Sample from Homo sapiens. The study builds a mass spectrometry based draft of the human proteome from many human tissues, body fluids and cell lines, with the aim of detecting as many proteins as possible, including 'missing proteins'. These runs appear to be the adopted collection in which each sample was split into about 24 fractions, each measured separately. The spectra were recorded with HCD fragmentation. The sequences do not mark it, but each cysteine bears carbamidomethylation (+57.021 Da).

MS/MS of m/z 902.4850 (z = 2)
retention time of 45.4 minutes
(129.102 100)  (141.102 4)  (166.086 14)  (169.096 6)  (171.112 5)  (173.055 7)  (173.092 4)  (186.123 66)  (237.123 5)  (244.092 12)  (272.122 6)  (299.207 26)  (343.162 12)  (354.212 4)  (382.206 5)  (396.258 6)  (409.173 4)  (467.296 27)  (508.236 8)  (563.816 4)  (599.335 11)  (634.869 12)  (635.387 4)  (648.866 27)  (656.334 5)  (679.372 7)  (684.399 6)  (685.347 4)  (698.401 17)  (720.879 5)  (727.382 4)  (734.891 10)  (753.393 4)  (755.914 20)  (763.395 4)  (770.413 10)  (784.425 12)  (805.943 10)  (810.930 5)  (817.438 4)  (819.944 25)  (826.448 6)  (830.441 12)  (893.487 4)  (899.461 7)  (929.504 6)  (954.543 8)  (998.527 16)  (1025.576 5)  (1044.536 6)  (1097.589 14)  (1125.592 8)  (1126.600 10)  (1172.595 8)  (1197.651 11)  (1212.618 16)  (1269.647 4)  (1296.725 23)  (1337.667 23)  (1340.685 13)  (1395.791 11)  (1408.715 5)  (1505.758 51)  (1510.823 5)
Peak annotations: 166.086 (y1 +F) | 237.123 (y2 +A) | 409.173 (y4 +DG) | 508.236 (y5 +V) | 1125.592 (y11) | 1337.667 (y13 +PD) | 1408.715 (y14 +A) | 1505.758 (y15 +P) | 817.438 (y16 2+ +K) | 171.112 (b2 +IG) | 299.207 (b3 +K) | 396.258 (b4 +P) | 467.296 (b5 +A) | 679.372 (b7 +PD) | 826.448 (b8 +F) | 954.543 (b9 +K) | 1025.576 (b10 +A) | 563.816 (b11 2+ +T) | 1197.651 (b12 +A) | 599.335 (b12 2+) | 1296.725 (b13 +V) | 648.866 (b13 2+) | 1395.791 (b14 +V) | 698.401 (b14 2+) | 1510.823 (b15 +D) | 755.914 (b15 2+) | 784.425 (b16 2+ +G) | 819.944 (b17 2+ +A) | 810.930 (b17-H2O 2+) | 893.487 (prec-H2O 2+) | 141.102 (PA-CO internal) | 169.096 (PA internal) | 173.055 (DG internal) | 173.092 (AT internal) | 186.123 (GK internal) | 244.092 (DGA internal) | 272.122 (VDG internal) | 343.162 (VDGA internal) | 354.212 (GKPA internal) | 656.334 (PAPDFK internal) | 1126.600 (y11 isotope)
Shortlist: {"IGKPAPDFKATAVVDGAF": 0.99}
Chemical formula: C84H130N20O24
Calculated mass: 1802.9567 Da
Mass error: -0.7 ppm
Intensity explained: 65%
Bond coverage: 15 of 17
From protein: Peroxiredoxin-2 (PRDX2, P32119)
Protein positions: 8-25